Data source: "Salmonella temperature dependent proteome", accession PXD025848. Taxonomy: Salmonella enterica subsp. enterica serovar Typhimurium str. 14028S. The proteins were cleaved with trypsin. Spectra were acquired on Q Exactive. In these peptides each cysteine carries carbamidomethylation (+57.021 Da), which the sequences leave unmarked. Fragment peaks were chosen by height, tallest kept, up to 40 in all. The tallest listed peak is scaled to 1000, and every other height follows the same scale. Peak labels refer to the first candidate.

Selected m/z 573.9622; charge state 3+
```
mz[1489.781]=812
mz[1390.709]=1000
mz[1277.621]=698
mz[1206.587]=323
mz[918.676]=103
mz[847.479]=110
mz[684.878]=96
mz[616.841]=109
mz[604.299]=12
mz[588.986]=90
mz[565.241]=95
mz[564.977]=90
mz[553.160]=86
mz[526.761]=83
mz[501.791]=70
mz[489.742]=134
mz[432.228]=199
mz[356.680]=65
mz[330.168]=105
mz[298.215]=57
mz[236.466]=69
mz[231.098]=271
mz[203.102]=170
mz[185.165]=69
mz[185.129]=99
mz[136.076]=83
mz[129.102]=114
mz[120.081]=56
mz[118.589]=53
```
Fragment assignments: 120.08 imm(F), 185.13 int IA, 203.10 a(2), 231.10 b(2), 298.22 int IAL, 330.17 b(3), 432.23 y(7)²⁺, 489.74 y(8)²⁺, 1206.59 y(10), 1277.62 y(11), 1390.71 y(12), 1489.78 y(13)
Matches:
1. TEVIALDDAGEQRFR [90%]
PTMs: none | Elemental formula: C73H118N22O26 | Theoretical neutral mass: 1718.8588 Da | Error: +3.5 ppm | Matched intensity: 74% | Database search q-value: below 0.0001 | Residues whose order the peaks leave open: T1-E2, L6-D7, A9-R15